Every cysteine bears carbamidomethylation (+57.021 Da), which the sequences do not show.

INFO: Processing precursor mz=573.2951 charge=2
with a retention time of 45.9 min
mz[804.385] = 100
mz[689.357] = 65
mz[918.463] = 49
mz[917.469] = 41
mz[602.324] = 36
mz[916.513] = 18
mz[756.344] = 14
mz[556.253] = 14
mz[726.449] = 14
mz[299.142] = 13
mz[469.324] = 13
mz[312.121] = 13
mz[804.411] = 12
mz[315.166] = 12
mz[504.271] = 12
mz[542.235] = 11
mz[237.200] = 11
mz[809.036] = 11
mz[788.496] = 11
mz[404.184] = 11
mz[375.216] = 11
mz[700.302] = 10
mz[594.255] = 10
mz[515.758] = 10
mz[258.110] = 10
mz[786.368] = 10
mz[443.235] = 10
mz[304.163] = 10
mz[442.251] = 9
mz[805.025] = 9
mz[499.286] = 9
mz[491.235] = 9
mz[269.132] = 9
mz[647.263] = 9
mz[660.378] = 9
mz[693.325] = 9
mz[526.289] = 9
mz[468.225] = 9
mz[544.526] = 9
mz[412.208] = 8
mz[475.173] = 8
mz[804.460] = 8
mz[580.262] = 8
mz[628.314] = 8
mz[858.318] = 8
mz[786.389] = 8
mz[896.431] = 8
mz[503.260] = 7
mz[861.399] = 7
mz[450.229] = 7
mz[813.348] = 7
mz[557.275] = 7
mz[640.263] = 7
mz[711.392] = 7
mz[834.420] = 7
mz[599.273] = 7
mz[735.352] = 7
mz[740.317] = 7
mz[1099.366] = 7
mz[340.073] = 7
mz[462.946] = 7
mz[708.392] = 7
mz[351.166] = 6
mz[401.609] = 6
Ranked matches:
1. DLIDSVQAER, probability 99%
Chemical formula: C47H80N14O19; Calculated mass: 1144.5724 Da; Precursor error: +2.8 ppm; Explained intensity: 34%; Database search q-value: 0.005
Peak assignments: [(304.163, "y2+"), (315.166, "SVQ internal"), (450.229, "y8-H2O++"), (503.260, "y4+"), (602.324, "y5+"), (689.357, "y6+"), (786.368, "y7-H2O+"), (804.385, "y7+"), (917.469, "y8+")]

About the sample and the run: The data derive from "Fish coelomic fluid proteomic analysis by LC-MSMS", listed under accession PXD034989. The proteins underwent trypsin digestion. The instrument in this experiment was timsTOF Pro.